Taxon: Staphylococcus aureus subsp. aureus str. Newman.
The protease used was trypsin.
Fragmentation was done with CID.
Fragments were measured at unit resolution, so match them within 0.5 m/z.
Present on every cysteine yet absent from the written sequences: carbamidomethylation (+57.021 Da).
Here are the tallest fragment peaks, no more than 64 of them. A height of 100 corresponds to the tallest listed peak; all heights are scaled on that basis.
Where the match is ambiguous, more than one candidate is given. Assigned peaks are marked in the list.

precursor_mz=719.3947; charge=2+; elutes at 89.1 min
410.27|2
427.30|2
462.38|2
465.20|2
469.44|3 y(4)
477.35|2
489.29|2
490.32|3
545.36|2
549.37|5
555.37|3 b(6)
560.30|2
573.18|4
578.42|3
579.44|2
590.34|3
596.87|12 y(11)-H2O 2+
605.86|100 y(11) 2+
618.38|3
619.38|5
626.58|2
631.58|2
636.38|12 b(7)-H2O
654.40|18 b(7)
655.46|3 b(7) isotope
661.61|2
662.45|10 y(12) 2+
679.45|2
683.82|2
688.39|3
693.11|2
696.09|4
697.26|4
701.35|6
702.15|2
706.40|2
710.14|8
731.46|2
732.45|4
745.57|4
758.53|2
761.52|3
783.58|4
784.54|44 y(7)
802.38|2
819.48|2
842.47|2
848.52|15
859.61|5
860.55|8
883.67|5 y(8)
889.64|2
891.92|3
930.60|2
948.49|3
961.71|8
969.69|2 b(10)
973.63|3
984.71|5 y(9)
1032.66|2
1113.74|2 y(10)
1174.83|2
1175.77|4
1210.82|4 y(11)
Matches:
1) GGLPETVPAFTVNK[Label:13C(6)15N(2)] (prob. 99%)
Mods: a heavy SILAC label on K14 | Precursor mass error: -0.4 ppm | Intensity explained: 57% | Bonds covered: 7 of 13 | Taxon: Staphylococcus aureus | Neutral mass: 1436.775 Da | Order taken from the database: P8-F10, T11-K14